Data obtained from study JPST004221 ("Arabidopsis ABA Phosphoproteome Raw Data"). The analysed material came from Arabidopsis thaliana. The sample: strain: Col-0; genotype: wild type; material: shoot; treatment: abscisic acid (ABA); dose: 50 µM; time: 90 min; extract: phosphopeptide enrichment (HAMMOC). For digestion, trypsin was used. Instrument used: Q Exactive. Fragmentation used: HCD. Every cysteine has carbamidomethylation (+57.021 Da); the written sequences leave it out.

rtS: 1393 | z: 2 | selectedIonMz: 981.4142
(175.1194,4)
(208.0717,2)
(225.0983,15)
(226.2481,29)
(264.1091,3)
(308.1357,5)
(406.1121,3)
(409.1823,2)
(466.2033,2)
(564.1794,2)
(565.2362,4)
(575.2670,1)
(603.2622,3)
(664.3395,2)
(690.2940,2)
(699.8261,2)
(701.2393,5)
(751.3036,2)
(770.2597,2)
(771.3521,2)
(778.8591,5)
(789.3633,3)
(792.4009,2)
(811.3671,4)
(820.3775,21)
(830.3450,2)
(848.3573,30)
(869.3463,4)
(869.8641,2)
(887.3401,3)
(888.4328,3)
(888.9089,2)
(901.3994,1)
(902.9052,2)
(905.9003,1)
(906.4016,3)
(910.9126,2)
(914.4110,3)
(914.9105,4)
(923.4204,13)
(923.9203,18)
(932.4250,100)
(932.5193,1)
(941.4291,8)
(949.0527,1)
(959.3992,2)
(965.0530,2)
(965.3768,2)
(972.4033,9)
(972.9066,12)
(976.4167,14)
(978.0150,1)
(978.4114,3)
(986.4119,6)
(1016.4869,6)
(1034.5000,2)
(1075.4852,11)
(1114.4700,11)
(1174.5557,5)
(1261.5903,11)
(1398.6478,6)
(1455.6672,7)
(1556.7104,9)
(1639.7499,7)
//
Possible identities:
  SHT(ph)TGHSVVQPGECTER (almost certain, 99%)
Modifications: phosphorylation on T3 | Elemental formula: C75H121N26O32PS | Theoretical neutral mass: 1960.8099 Da | Intensity explained: 74% | Bonds covered: 12 of 16 | Neutral mass: 1960.814 Da
What each peak is: 175.12: y1 | 225.10: b2 | 308.14: b3-H3PO4 | 406.11: b3 | 409.18: b4-H3PO4 | 466.20: b5-H3PO4 | 564.18: b5 | 565.24: y4 | 603.26: b6-H3PO4 | 690.29: b7-H3PO4 | 699.83: y12^2+ | 701.24: b6 | 751.30: y6 | 770.26: b7-H2O | 778.86: y14^2+ | 789.36: b8-H3PO4 | 820.38: y15-H3PO4^2+ | 830.35: y7-H2O | 848.36: y7 | 887.34: b8 | 888.43: b9-H3PO4 | 888.91: y16-H3PO4^2+ | 932.43: prec-H3PO4^2+ | 959.40: y8-NH3 | 972.40: prec-H2O^2+ | 972.91: prec-NH3^2+ | 976.42: y8 | 986.41: b9 | 1016.49: b10-H3PO4 | 1075.49: y9 | 1114.47: b10 | 1174.56: y10 | 1261.59: y11 | 1398.65: y12 | 1455.67: y13 | 1556.71: y14 | 1639.75: y15-H3PO4